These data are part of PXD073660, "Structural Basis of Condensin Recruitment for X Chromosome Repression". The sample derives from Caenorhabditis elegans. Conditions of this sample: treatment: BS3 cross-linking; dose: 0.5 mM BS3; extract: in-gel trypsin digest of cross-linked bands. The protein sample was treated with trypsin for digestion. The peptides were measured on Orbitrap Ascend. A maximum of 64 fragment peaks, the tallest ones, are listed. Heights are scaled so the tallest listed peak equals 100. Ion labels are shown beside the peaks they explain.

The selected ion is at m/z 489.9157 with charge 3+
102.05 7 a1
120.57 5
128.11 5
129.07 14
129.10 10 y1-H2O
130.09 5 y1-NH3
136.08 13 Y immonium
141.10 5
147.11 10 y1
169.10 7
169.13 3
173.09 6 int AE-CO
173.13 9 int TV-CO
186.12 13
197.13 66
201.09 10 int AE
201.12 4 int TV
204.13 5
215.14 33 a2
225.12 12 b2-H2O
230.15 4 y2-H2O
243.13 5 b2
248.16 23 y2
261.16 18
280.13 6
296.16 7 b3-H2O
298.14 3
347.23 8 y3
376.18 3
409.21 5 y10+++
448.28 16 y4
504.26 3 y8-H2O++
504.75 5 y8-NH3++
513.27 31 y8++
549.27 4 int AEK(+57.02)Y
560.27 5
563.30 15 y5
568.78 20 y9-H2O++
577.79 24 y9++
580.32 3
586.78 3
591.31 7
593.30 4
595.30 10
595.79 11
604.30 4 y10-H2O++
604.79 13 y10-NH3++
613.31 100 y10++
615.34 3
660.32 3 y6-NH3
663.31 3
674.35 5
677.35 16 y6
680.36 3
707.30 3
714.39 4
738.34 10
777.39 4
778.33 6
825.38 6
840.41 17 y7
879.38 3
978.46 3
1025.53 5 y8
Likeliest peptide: EIAEK(+57.02)YNDTVTK
Est. probability: 90%
Theoretical neutral mass: 1466.7253 Da
Mass error: -0.0 ppm
Cleavages seen: 10 of 11
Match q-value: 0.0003
From protein: Mitotic chromosome and X-chromosome-associated protein mix-1 (mix-1, Q09591)
Organism: Caenorhabditis elegans